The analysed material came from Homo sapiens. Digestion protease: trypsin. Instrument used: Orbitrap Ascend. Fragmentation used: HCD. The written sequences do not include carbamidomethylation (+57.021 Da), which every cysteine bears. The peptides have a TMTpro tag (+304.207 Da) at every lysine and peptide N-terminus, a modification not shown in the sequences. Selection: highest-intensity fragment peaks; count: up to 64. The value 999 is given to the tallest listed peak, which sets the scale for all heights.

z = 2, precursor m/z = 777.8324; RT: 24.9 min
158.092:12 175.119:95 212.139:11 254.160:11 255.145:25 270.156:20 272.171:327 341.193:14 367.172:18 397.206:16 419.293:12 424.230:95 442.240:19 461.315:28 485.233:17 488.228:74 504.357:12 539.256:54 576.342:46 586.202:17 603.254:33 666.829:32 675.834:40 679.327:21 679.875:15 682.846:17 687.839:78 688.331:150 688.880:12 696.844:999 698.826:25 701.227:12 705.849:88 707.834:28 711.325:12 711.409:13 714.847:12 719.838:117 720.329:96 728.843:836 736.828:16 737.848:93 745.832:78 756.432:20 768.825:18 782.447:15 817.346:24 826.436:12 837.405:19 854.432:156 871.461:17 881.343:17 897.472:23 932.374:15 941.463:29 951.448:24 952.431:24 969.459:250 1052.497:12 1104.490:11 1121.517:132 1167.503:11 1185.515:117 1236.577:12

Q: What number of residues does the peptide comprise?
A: 9 residues long.

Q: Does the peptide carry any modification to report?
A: Yes. What should be reported: oxidation on M6 and phosphorylation on S7.

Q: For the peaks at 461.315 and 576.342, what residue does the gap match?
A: The match is aspartate (D): gap 115.027, residue mass 115.027.

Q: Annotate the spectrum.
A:
175.119 → y1+ +R
272.171 → y2+ +P
586.202 → y4+ +M(+15.99)S(+79.97)
701.227 → y5+ +D
461.315 → b1+ +R
576.342 → b2+ +D
854.432 → b4+ +YD
969.459 → b5+ +D
485.233 → b5++
158.092 → y1-NH3+
254.160 → y2-H2O+
255.145 → y2-NH3+
341.193 → y3-H3PO4+
488.228 → y4-H3PO4+
603.254 → y5-H3PO4+
881.343 → y7-H3PO4+
837.405 → b4-NH3+
951.448 → b5-H2O+
952.431 → b5-NH3+
1052.497 → b6-CH4SO+
1185.515 → b7-H3PO4+
711.409 → a3+
826.436 → a4+
941.463 → a5+
728.843 → parent-H3PO4++
745.832 → parent-CH4SO++
768.825 → parent-H2O++

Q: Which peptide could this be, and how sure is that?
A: RDYDDM(+15.99)S(+79.97)PR 99%